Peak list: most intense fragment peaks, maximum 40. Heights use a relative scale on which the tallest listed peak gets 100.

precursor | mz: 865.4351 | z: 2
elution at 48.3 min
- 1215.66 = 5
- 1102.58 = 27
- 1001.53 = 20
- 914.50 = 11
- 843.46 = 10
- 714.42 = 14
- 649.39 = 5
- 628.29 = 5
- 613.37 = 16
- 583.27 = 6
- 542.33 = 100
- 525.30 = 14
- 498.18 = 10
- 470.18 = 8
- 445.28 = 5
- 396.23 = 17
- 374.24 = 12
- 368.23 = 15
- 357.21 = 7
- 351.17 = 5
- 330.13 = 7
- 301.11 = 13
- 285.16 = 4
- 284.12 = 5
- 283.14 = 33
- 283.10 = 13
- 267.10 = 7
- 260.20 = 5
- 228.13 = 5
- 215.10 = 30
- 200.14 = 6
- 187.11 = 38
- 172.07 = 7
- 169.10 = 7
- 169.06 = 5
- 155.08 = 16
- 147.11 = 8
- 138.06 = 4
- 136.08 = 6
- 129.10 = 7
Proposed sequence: AE(me)EGNLTSAETAPANIK
ID confidence: highly likely
Mods: methylation on E2
Mass error: +1.5 ppm
Explained intensity: 85%
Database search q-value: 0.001
From protein: Uncharacterized protein (TDE_2779, Q73IZ8)
Position in protein: 118-134
Neutral mass: 1728.856 Da
Order not fixed by the main ion series: A1-E2, E3-N5
Labelled peaks:
129.10 y1-H2O
147.11 y1
169.10 int(AP)
172.07 int(GN)
187.11 a2
200.14 int(NL-CO)
215.10 b2
228.13 int(NL)
260.20 y2
283.10 int(EGN-H2O)
283.14 int(PAN)
285.16 int(GNL)
301.11 int(EGN)
330.13 int(E(me)EG)
357.21 y3-NH3
374.24 y3
396.23 int(PANI)
445.28 y4
498.18 b5-NH3
525.30 y5-NH3
542.33 y5
613.37 y6
628.29 b6
714.42 y7
843.46 y8
914.50 y9
1001.53 y10
1102.58 y11
1215.66 y12

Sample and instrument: Source species: Treponema denticola ATCC 35405. Sample conditions: strain: ATCC 35405. Protease used: trypsin. Spectra were recorded on Q Exactive using HCD fragmentation.